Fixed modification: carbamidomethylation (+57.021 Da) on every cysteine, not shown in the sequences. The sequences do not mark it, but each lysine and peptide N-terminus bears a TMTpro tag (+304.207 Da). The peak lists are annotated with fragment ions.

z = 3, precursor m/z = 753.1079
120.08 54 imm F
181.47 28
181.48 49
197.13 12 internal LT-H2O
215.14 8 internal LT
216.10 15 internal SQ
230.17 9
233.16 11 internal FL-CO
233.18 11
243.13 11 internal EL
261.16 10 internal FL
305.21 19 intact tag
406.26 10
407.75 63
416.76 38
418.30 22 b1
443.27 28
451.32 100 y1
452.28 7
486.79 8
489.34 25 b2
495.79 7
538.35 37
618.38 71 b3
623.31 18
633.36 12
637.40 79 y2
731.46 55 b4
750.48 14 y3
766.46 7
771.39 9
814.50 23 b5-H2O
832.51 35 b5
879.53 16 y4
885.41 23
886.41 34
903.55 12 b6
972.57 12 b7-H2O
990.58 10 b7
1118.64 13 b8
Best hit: LAELTASQFLEIWK
ID confidence: 99%
Chemical formula: C94[13C]14H171N19[15N]4O28
Calculated mass: 2256.3015 Da
Mass error: +0.2 ppm
Matched intensity: 61%
Neutral mass: 2256.302 Da
Residues whose order the peaks leave open: F9-L10

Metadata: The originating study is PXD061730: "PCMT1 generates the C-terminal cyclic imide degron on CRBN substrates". Organisms in this study: Homo sapiens and Mus musculus. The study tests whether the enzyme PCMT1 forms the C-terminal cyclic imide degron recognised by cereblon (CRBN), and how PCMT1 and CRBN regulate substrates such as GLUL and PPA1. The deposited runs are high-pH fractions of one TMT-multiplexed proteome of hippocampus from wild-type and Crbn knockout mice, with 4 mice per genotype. Sample details: run type: fraction series; material: hippocampus; tmt channels: wild type and Crbn knockout mice (4 each); fraction: 10. The digesting enzyme was trypsin. Data were collected with HCD fragmentation on Orbitrap Eclipse.